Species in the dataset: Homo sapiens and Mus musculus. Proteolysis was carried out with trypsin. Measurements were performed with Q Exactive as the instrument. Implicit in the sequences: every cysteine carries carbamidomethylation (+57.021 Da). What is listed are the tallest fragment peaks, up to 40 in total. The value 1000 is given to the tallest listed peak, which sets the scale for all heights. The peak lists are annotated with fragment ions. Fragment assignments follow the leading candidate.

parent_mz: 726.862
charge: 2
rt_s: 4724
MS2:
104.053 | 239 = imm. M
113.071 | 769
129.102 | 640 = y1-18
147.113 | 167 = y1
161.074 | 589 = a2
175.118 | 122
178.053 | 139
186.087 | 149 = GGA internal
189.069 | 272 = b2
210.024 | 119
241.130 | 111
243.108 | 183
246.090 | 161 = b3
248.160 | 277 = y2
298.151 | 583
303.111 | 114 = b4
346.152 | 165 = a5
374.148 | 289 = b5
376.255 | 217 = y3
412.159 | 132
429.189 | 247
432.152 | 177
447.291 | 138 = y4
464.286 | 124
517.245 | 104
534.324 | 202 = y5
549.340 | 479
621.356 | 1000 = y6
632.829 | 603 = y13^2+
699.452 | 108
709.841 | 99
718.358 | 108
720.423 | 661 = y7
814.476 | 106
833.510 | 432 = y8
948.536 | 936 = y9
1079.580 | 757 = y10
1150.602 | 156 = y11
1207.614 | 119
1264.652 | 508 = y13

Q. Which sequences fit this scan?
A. GMGGAMDLVSSAKTK
How sure: almost certain
Next best: none